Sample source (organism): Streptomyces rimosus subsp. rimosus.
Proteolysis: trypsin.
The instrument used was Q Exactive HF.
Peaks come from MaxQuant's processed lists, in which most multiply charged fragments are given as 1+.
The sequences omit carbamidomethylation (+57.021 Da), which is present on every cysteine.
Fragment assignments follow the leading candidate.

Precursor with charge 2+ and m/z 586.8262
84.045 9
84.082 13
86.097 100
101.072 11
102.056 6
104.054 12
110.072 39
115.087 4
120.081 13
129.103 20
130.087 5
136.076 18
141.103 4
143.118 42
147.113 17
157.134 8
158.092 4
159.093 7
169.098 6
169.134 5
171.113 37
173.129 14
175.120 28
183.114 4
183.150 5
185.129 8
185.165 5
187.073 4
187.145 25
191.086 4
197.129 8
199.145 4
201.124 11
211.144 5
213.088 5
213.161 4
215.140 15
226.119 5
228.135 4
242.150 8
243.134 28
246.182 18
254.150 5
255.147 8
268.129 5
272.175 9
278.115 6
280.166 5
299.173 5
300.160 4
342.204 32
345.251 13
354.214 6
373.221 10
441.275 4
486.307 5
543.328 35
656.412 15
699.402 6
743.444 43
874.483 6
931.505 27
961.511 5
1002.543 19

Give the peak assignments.
* 175.120 = y1
* 272.175 = y2
* 373.221 = y3
* 486.307 = y4
* 543.328 = y5
* 656.412 = y6
* 743.444 = y7
* 874.483 = y8
* 931.505 = y9
* 1002.543 = y10
* 171.113 = b2
* 242.150 = b3
* 299.173 = b4
* 158.092 = y1-NH3
* 255.147 = y2-NH3
* 143.118 = a2
* 157.134 = int(LA-CO)
* 173.129 = int(SL-CO)
* 183.114 = int(SL-H2O)
* 185.129 = int(LA)
* 187.145 = int(IT-CO)
* 197.129 = int(IT-H2O)
* 201.124 = int(SL)
* 215.140 = int(IT)
* 86.097 = imm L/I
* 104.054 = imm M

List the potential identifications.
GLAGMSLGITPR
Estimated probability: 0.99

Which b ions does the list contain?
b2, b3 and b4.

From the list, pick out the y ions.
y1, y2, y3, y4, y5, y6, y7, y8, y9 and y10.